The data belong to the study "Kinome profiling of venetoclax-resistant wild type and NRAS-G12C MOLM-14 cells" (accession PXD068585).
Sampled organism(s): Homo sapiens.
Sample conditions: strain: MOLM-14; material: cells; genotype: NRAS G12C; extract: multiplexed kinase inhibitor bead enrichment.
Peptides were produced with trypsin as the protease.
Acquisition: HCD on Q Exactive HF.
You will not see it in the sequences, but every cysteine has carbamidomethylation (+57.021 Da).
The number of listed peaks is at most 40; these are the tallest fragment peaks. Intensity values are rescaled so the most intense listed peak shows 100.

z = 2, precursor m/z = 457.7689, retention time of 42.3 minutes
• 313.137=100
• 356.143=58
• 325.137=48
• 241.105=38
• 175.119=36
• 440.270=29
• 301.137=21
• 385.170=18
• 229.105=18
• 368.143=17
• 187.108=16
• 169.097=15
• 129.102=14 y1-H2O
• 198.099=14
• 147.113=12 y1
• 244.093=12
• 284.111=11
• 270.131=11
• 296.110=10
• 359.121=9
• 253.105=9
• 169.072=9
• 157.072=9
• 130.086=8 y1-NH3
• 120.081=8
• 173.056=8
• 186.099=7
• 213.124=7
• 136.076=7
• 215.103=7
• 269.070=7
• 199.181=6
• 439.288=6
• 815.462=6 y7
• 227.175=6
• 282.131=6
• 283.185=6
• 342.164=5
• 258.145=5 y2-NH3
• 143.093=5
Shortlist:
#1 VNELAIQK | 0.70
#2 VDGLAALQK | 0.15
The evidence is split between these peptides.
Neutral mass: 913.523 Da